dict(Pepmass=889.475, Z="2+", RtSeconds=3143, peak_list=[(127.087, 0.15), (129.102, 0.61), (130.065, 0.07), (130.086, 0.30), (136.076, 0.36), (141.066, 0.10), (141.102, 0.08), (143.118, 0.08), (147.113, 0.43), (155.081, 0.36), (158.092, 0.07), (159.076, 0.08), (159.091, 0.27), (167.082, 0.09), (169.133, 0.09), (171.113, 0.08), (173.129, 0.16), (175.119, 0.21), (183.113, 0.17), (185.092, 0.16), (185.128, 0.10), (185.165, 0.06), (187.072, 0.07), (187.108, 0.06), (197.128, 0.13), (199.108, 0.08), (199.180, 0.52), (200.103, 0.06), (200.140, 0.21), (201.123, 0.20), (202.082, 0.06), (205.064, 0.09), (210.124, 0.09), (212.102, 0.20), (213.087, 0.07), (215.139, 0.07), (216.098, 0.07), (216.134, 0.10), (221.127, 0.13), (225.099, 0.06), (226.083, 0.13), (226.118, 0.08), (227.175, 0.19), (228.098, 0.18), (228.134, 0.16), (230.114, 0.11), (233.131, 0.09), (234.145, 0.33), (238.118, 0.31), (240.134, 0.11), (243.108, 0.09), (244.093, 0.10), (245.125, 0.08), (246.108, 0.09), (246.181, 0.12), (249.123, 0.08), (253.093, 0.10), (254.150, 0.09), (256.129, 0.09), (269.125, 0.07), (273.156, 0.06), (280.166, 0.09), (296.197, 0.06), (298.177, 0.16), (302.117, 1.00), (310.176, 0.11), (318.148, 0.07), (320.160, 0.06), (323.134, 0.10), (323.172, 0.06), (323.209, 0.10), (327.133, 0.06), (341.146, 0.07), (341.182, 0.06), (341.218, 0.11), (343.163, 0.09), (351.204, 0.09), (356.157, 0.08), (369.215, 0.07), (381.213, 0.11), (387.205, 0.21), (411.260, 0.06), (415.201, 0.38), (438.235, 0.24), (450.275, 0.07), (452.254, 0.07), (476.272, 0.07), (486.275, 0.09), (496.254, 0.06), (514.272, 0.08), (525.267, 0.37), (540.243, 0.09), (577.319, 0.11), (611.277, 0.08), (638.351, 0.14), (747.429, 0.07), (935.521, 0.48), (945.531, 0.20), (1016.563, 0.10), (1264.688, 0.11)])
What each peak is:
- b3, 302.117
- y1-H2O, 129.102
- y1, 147.113
- b4, 415.201
- b2, 155.081
- b3-CH4SO, 238.118
- y1-NH3, 130.086
- a4, 387.205
- y9, 945.531
- a2, 127.087
- y2, 246.181
- y12, 1264.688
- y5, 577.319
- y10, 1016.563
- a5, 486.275
- b4-CH4SO, 351.204
- int. PTG, 256.129
- b5, 514.272
- y4, 476.272
- int. GM(+15.99)L, 318.148
- y7, 747.429
- b5-CH4SO, 450.275
- int. PTGL, 369.215
- b5-H2O, 496.254
- int. TFA, 320.160
Putative peptide: PGM(+15.99)LVTFAPTGLTTEVK - 99%
Modifications: oxidation on M3 | Molecular formula: C80H132N18O25S | Calculated mass: 1776.9332 Da | Matched intensity: 36% | Cleavages seen: 11 of 16 | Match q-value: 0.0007 | Precursor neutral mass: 1776.935 Da

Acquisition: Digestion was done with trypsin. Fragment ions were generated by HCD.